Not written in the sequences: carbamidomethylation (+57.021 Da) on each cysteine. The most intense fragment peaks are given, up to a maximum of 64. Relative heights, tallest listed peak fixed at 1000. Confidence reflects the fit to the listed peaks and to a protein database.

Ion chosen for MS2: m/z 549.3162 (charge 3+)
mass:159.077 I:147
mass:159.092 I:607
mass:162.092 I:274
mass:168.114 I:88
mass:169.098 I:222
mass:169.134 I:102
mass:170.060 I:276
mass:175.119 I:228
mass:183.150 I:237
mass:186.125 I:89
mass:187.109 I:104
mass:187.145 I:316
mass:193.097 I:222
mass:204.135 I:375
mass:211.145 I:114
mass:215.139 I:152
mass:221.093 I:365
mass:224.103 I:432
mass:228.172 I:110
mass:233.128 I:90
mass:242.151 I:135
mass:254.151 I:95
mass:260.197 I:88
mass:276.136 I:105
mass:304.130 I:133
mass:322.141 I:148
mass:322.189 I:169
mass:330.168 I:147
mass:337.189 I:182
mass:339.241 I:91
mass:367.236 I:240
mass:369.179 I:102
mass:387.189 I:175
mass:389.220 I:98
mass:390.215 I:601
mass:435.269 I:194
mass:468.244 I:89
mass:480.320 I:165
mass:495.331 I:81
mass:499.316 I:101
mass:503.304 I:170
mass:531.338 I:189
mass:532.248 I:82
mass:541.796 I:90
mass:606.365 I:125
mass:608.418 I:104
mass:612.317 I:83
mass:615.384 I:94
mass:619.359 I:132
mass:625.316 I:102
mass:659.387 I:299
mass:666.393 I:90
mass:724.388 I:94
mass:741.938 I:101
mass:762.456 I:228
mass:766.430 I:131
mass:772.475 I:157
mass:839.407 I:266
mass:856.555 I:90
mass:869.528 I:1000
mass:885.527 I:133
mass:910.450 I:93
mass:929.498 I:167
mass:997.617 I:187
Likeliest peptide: YGTIDVKPLGVIWGK, probability 99%
Elemental formula: C79H124N18O20
Precursor error: +1.7 ppm
Share of listed intensity explained: 58%
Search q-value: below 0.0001
Protein: Ubiquitin-like domain-containing CTD phosphatase 1 (101735460, A0A8R1WGY7)
Taxon: Bombyx mori
Residues the ladder does not order: D5-V6, G10-V11, G14-K15
Assignments: 204.135 (y2), 390.215 (y3), 503.304 (y4), 659.387 (y6), 772.475 (y7), 869.528 (y8), 435.269 (y8 2+), 997.617 (y9), 499.316 (y9 2+), 606.365 (y11 2+), 741.938 (y14 2+), 221.093 (b2), 322.141 (b3), 186.125 (y2-H2O), 187.109 (y2-NH3), 304.130 (b3-H2O), 532.248 (b5-H2O), 193.097 (a2), 159.077 (internal GT), 183.150 (internal PL-CO), 187.145 (internal TI-CO), 211.145 (internal PL), 215.139 (internal TI), 228.172 (internal VK), 330.168 (internal TID), 339.241 (internal KPL), 367.236 (internal PLGV), 387.189 (internal GTID), 480.320 (internal PLGVI), 159.092 (immonium W)

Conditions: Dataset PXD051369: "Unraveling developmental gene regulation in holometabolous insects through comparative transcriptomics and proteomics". The origin of the sample is Bombyx mori. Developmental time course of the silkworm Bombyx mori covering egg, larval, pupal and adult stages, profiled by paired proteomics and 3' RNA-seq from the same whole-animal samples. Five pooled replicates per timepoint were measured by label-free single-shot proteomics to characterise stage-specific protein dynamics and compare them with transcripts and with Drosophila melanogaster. Cryo-milled whole animals lysed in LDS/DTT, short NuPAGE gel run, in-gel trypsin digestion, C18 StageTips; 50 cm C18 nanoLC, Orbitrap Exploris 480, positive mode, top-20 DDA; MaxQuant LFQ. Recorded for this sample: material: whole animal; time: pupa, day 3 post-pupation; stage: pupa. The digest was prepared with trypsin. Note that the data were acquired on Orbitrap Exploris 480 with HCD fragmentation.